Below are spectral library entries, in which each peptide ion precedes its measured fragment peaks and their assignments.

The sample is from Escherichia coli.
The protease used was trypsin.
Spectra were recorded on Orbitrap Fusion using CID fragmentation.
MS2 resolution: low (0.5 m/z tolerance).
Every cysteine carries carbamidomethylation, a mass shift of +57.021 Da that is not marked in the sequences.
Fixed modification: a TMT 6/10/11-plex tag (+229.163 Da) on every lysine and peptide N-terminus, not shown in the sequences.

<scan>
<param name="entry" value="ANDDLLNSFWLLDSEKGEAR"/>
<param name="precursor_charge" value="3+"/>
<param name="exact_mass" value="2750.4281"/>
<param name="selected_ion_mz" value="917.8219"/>
<msms>
  <peak mz="377.27" intensity="0.05"/>
  <peak mz="486.28" intensity="0.07"/>
  <peak mz="503.25" intensity="0.27" ion="y7++"/>
  <peak mz="503.77" intensity="0.18"/>
  <peak mz="504.35" intensity="0.04"/>
  <peak mz="527.59" intensity="0.06"/>
  <peak mz="530.24" intensity="0.17" ion="b3"/>
  <peak mz="531.06" intensity="0.05" ion="b3 M+1"/>
  <peak mz="536.72" intensity="0.11"/>
  <peak mz="545.80" intensity="0.11"/>
  <peak mz="619.28" intensity="0.08"/>
  <peak mz="642.85" intensity="0.06"/>
  <peak mz="645.36" intensity="0.19" ion="b4"/>
  <peak mz="646.37" intensity="0.05" ion="b4 M+1"/>
  <peak mz="651.79" intensity="0.21"/>
  <peak mz="652.38" intensity="0.05"/>
  <peak mz="660.81" intensity="0.11"/>
  <peak mz="703.43" intensity="0.09" ion="b10++"/>
  <peak mz="708.39" intensity="0.11"/>
  <peak mz="708.89" intensity="0.09"/>
  <peak mz="732.34" intensity="0.17"/>
  <peak mz="752.77" intensity="0.08"/>
  <peak mz="753.31" intensity="0.07"/>
  <peak mz="758.27" intensity="0.11" ion="b5"/>
  <peak mz="759.32" intensity="0.07"/>
  <peak mz="760.29" intensity="0.07"/>
  <peak mz="779.34" intensity="0.06"/>
  <peak mz="788.54" intensity="0.07"/>
  <peak mz="789.36" intensity="0.08" ion="y5"/>
  <peak mz="790.44" intensity="0.06"/>
  <peak mz="805.32" intensity="0.05"/>
  <peak mz="831.31" intensity="0.06"/>
  <peak mz="846.29" intensity="0.06"/>
  <peak mz="847.37" intensity="0.09"/>
  <peak mz="848.39" intensity="0.06"/>
  <peak mz="852.63" intensity="0.05"/>
  <peak mz="858.38" intensity="0.07"/>
  <peak mz="871.34" intensity="0.13" ion="b6"/>
  <peak mz="872.40" intensity="0.09" ion="b6 M+1"/>
  <peak mz="876.53" intensity="0.09"/>
  <peak mz="884.41" intensity="0.07"/>
  <peak mz="890.63" intensity="0.05"/>
  <peak mz="901.29" intensity="0.06"/>
  <peak mz="902.70" intensity="0.05"/>
  <peak mz="906.21" intensity="0.05"/>
  <peak mz="906.88" intensity="0.05"/>
  <peak mz="908.95" intensity="0.05"/>
  <peak mz="909.49" intensity="0.07"/>
  <peak mz="946.83" intensity="0.05"/>
  <peak mz="989.49" intensity="0.19"/>
  <peak mz="990.47" intensity="0.06"/>
  <peak mz="999.30" intensity="0.05"/>
  <peak mz="1005.51" intensity="0.14" ion="y7"/>
  <peak mz="1006.56" intensity="0.12"/>
  <peak mz="1044.56" intensity="0.04"/>
  <peak mz="1045.55" intensity="0.05"/>
  <peak mz="1053.45" intensity="0.05"/>
  <peak mz="1054.05" intensity="0.18" ion="y16++"/>
  <peak mz="1054.59" intensity="0.21"/>
  <peak mz="1055.17" intensity="0.12"/>
  <peak mz="1072.56" intensity="0.07" ion="b8"/>
  <peak mz="1087.47" intensity="0.06"/>
  <peak mz="1090.51" intensity="0.06"/>
  <peak mz="1103.34" intensity="0.16"/>
  <peak mz="1104.27" intensity="0.14"/>
  <peak mz="1111.37" intensity="0.11"/>
  <peak mz="1112.01" intensity="0.23" ion="y17++"/>
  <peak mz="1112.55" intensity="0.12"/>
  <peak mz="1120.52" intensity="0.04" ion="y8"/>
  <peak mz="1160.39" intensity="0.05"/>
  <peak mz="1161.17" intensity="0.11"/>
  <peak mz="1201.55" intensity="0.05" ion="b9-H2O"/>
  <peak mz="1202.43" intensity="0.05"/>
  <peak mz="1218.62" intensity="0.06"/>
  <peak mz="1219.66" intensity="0.12" ion="b9"/>
  <peak mz="1220.59" intensity="0.09" ion="b9 M+1"/>
  <peak mz="1226.65" intensity="0.11"/>
  <peak mz="1233.63" intensity="0.09" ion="y9"/>
  <peak mz="1234.56" intensity="0.05" ion="y9 M+1"/>
  <peak mz="1245.30" intensity="0.09"/>
  <peak mz="1253.90" intensity="0.37" ion="b18++"/>
  <peak mz="1254.62" intensity="0.13"/>
  <peak mz="1262.29" intensity="0.09"/>
  <peak mz="1275.58" intensity="0.06"/>
  <peak mz="1288.84" intensity="0.23"/>
  <peak mz="1289.62" intensity="0.19"/>
  <peak mz="1297.75" intensity="1.00"/>
  <peak mz="1299.08" intensity="0.06"/>
  <peak mz="1302.64" intensity="0.04"/>
  <peak mz="1346.69" intensity="0.07" ion="y10"/>
  <peak mz="1347.49" intensity="0.06" ion="y10 M+1"/>
  <peak mz="1433.66" intensity="0.06"/>
  <peak mz="1504.66" intensity="0.09"/>
  <peak mz="1505.73" intensity="0.05"/>
  <peak mz="1575.86" intensity="0.08"/>
  <peak mz="1676.84" intensity="0.07"/>
  <peak mz="1677.77" intensity="0.07"/>
  <peak mz="1746.85" intensity="0.09" ion="b13"/>
  <peak mz="1747.80" intensity="0.17"/>
  <peak mz="1748.87" intensity="0.08"/>
</msms>
</scan>
Reliability: 99%

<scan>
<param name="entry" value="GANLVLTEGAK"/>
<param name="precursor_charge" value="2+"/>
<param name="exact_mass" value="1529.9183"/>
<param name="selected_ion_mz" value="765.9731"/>
<msms>
  <peak mz="230.12" intensity="0.09"/>
  <peak mz="293.06" intensity="0.05"/>
  <peak mz="358.15" intensity="0.04" ion="b2"/>
  <peak mz="376.39" intensity="0.25" ion="y1"/>
  <peak mz="447.31" intensity="0.05" ion="y2"/>
  <peak mz="472.20" intensity="0.16" ion="b3"/>
  <peak mz="473.11" intensity="0.05" ion="b3 M+1"/>
  <peak mz="475.21" intensity="0.05"/>
  <peak mz="478.25" intensity="0.05"/>
  <peak mz="504.43" intensity="0.38" ion="y3"/>
  <peak mz="507.18" intensity="0.03"/>
  <peak mz="511.24" intensity="0.13"/>
  <peak mz="557.24" intensity="0.13" ion="a4"/>
  <peak mz="585.44" intensity="0.36" ion="b4"/>
  <peak mz="586.49" intensity="0.04" ion="b4 M+1"/>
  <peak mz="604.35" intensity="0.09"/>
  <peak mz="610.84" intensity="0.07"/>
  <peak mz="615.42" intensity="0.04" ion="y4-H2O"/>
  <peak mz="619.71" intensity="0.05"/>
  <peak mz="632.42" intensity="0.04"/>
  <peak mz="633.34" intensity="0.17" ion="y4"/>
  <peak mz="642.22" intensity="0.12"/>
  <peak mz="643.78" intensity="0.04"/>
  <peak mz="656.38" intensity="0.11" ion="a5"/>
  <peak mz="658.99" intensity="0.12"/>
  <peak mz="670.34" intensity="0.04"/>
  <peak mz="672.38" intensity="0.04"/>
  <peak mz="681.87" intensity="0.04"/>
  <peak mz="684.35" intensity="0.58" ion="b5"/>
  <peak mz="685.16" intensity="0.08" ion="b5 M+1"/>
  <peak mz="686.92" intensity="0.12"/>
  <peak mz="690.89" intensity="0.15"/>
  <peak mz="699.90" intensity="0.15"/>
  <peak mz="703.39" intensity="0.14"/>
  <peak mz="708.20" intensity="0.04"/>
  <peak mz="716.58" intensity="0.11"/>
  <peak mz="717.37" intensity="0.07"/>
  <peak mz="721.72" intensity="0.06"/>
  <peak mz="732.96" intensity="0.07"/>
  <peak mz="733.90" intensity="0.05"/>
  <peak mz="734.39" intensity="0.37" ion="y5"/>
  <peak mz="734.95" intensity="0.04"/>
  <peak mz="735.43" intensity="0.05"/>
  <peak mz="735.93" intensity="0.04"/>
  <peak mz="736.56" intensity="0.08"/>
  <peak mz="738.29" intensity="0.10"/>
  <peak mz="741.37" intensity="0.03"/>
  <peak mz="742.84" intensity="0.07"/>
  <peak mz="744.00" intensity="0.36"/>
  <peak mz="745.45" intensity="0.13"/>
  <peak mz="748.10" intensity="0.12"/>
  <peak mz="750.02" intensity="0.04"/>
  <peak mz="751.47" intensity="0.30"/>
  <peak mz="753.12" intensity="0.04"/>
  <peak mz="754.31" intensity="0.04"/>
  <peak mz="757.11" intensity="0.80" ion="prec-H2O++"/>
  <peak mz="787.46" intensity="0.08"/>
  <peak mz="797.46" intensity="0.28" ion="b6"/>
  <peak mz="798.56" intensity="0.03" ion="b6 M+1"/>
  <peak mz="815.57" intensity="0.07"/>
  <peak mz="828.28" intensity="0.05"/>
  <peak mz="829.34" intensity="0.05"/>
  <peak mz="847.50" intensity="0.60" ion="y6"/>
  <peak mz="848.61" intensity="0.05" ion="y6 M+1"/>
  <peak mz="861.28" intensity="0.05"/>
  <peak mz="872.43" intensity="0.06"/>
  <peak mz="873.45" intensity="0.31"/>
  <peak mz="880.53" intensity="0.04" ion="b7-H2O"/>
  <peak mz="889.50" intensity="0.08"/>
  <peak mz="898.50" intensity="0.17" ion="b7"/>
  <peak mz="900.37" intensity="0.03"/>
  <peak mz="927.33" intensity="0.06"/>
  <peak mz="944.70" intensity="0.03"/>
  <peak mz="946.66" intensity="0.32" ion="y7"/>
  <peak mz="1004.48" intensity="0.04"/>
  <peak mz="1009.56" intensity="0.10" ion="b8-H2O"/>
  <peak mz="1024.52" intensity="0.11"/>
  <peak mz="1027.51" intensity="0.26" ion="b8"/>
  <peak mz="1028.55" intensity="0.04" ion="b8 M+1"/>
  <peak mz="1053.52" intensity="0.07"/>
  <peak mz="1056.43" intensity="0.06"/>
  <peak mz="1057.42" intensity="0.03"/>
  <peak mz="1059.63" intensity="0.12" ion="y8"/>
  <peak mz="1084.55" intensity="0.12" ion="b9"/>
  <peak mz="1085.47" intensity="0.03" ion="b9 M+1"/>
  <peak mz="1155.60" intensity="0.25" ion="b10"/>
  <peak mz="1156.65" intensity="0.09"/>
  <peak mz="1173.66" intensity="0.18" ion="y9"/>
  <peak mz="1190.45" intensity="0.05"/>
  <peak mz="1238.56" intensity="0.21"/>
  <peak mz="1244.73" intensity="0.08" ion="y10"/>
  <peak mz="1286.56" intensity="0.04"/>
  <peak mz="1287.60" intensity="0.24"/>
  <peak mz="1288.64" intensity="0.06"/>
  <peak mz="1301.67" intensity="0.11"/>
  <peak mz="1354.70" intensity="0.04"/>
  <peak mz="1355.60" intensity="0.07"/>
  <peak mz="1372.34" intensity="0.04"/>
  <peak mz="1372.82" intensity="1.00"/>
  <peak mz="1373.78" intensity="0.22"/>
</msms>
</scan>
Reliability: 99%

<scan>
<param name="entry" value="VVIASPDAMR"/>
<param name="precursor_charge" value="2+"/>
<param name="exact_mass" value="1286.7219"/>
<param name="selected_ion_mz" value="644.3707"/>
<msms>
  <peak mz="230.19" intensity="0.22"/>
  <peak mz="284.11" intensity="0.07"/>
  <peak mz="300.29" intensity="0.11"/>
  <peak mz="301.32" intensity="0.24"/>
  <peak mz="329.19" intensity="0.35" ion="b1"/>
  <peak mz="329.97" intensity="0.05"/>
  <peak mz="342.16" intensity="0.06"/>
  <peak mz="371.84" intensity="0.06"/>
  <peak mz="376.33" intensity="0.14"/>
  <peak mz="377.15" intensity="0.85" ion="y3"/>
  <peak mz="378.54" intensity="0.06"/>
  <peak mz="400.36" intensity="0.07" ion="a2"/>
  <peak mz="428.30" intensity="0.41" ion="b2"/>
  <peak mz="448.03" intensity="0.07"/>
  <peak mz="455.50" intensity="0.07"/>
  <peak mz="464.68" intensity="0.37"/>
  <peak mz="473.09" intensity="0.06"/>
  <peak mz="491.21" intensity="0.60"/>
  <peak mz="519.43" intensity="0.14"/>
  <peak mz="521.18" intensity="0.13"/>
  <peak mz="529.15" intensity="0.07"/>
  <peak mz="541.30" intensity="0.37" ion="b3"/>
  <peak mz="542.12" intensity="0.06" ion="b3 M+1"/>
  <peak mz="542.70" intensity="0.06"/>
  <peak mz="545.19" intensity="0.06"/>
  <peak mz="558.40" intensity="0.07"/>
  <peak mz="572.23" intensity="0.10" ion="y5-NH3"/>
  <peak mz="586.63" intensity="0.06"/>
  <peak mz="589.38" intensity="0.06" ion="y5"/>
  <peak mz="590.32" intensity="0.18"/>
  <peak mz="591.48" intensity="0.11"/>
  <peak mz="593.23" intensity="0.05"/>
  <peak mz="593.91" intensity="0.11"/>
  <peak mz="594.72" intensity="0.07"/>
  <peak mz="597.15" intensity="0.10"/>
  <peak mz="601.20" intensity="0.07"/>
  <peak mz="604.28" intensity="0.06"/>
  <peak mz="605.24" intensity="0.13"/>
  <peak mz="606.00" intensity="0.05"/>
  <peak mz="607.26" intensity="0.35"/>
  <peak mz="608.30" intensity="0.06"/>
  <peak mz="609.04" intensity="0.11"/>
  <peak mz="612.37" intensity="0.22" ion="b4"/>
  <peak mz="613.58" intensity="0.08"/>
  <peak mz="616.28" intensity="0.47"/>
  <peak mz="621.00" intensity="0.07"/>
  <peak mz="621.59" intensity="0.08"/>
  <peak mz="623.43" intensity="0.09"/>
  <peak mz="628.65" intensity="0.11"/>
  <peak mz="629.15" intensity="0.09"/>
  <peak mz="629.80" intensity="0.16"/>
  <peak mz="633.82" intensity="0.13"/>
  <peak mz="635.21" intensity="0.18" ion="prec-H2O++"/>
  <peak mz="635.64" intensity="0.11"/>
  <peak mz="638.73" intensity="0.08"/>
  <peak mz="658.75" intensity="0.18"/>
  <peak mz="662.04" intensity="0.08"/>
  <peak mz="671.39" intensity="0.16" ion="a5"/>
  <peak mz="674.62" intensity="0.08"/>
  <peak mz="676.28" intensity="0.19" ion="y6"/>
  <peak mz="680.29" intensity="0.15"/>
  <peak mz="699.42" intensity="0.35" ion="b5"/>
  <peak mz="703.11" intensity="0.11"/>
  <peak mz="712.42" intensity="0.07"/>
  <peak mz="720.91" intensity="1.00"/>
  <peak mz="721.59" intensity="0.36"/>
  <peak mz="731.28" intensity="0.13"/>
  <peak mz="747.26" intensity="0.41" ion="y7"/>
  <peak mz="776.04" intensity="0.07"/>
  <peak mz="780.14" intensity="0.09"/>
  <peak mz="782.72" intensity="0.08"/>
  <peak mz="800.29" intensity="0.06"/>
  <peak mz="802.17" intensity="0.09"/>
  <peak mz="807.08" intensity="0.08"/>
  <peak mz="827.31" intensity="0.10"/>
  <peak mz="839.17" intensity="0.07"/>
  <peak mz="852.22" intensity="0.07"/>
  <peak mz="856.17" intensity="0.06"/>
  <peak mz="860.37" intensity="0.44" ion="y8"/>
  <peak mz="861.36" intensity="0.08" ion="y8 M+1"/>
  <peak mz="891.28" intensity="0.25"/>
  <peak mz="910.78" intensity="0.07"/>
  <peak mz="911.52" intensity="0.98" ion="b7"/>
  <peak mz="912.40" intensity="0.09" ion="b7 M+1"/>
  <peak mz="913.29" intensity="0.09"/>
  <peak mz="915.14" intensity="0.05"/>
  <peak mz="928.52" intensity="0.08"/>
  <peak mz="959.45" intensity="0.90" ion="y9"/>
  <peak mz="959.88" intensity="0.07"/>
  <peak mz="960.41" intensity="0.07"/>
  <peak mz="982.56" intensity="0.08" ion="b8"/>
  <peak mz="1004.32" intensity="0.08"/>
  <peak mz="1005.60" intensity="0.06"/>
  <peak mz="1058.45" intensity="0.19"/>
  <peak mz="1058.95" intensity="0.09"/>
  <peak mz="1084.55" intensity="0.13"/>
  <peak mz="1113.48" intensity="0.20" ion="b9"/>
  <peak mz="1119.31" intensity="0.06"/>
  <peak mz="1129.58" intensity="0.45"/>
  <peak mz="1130.69" intensity="0.13"/>
</msms>
</scan>
Reliability: 99%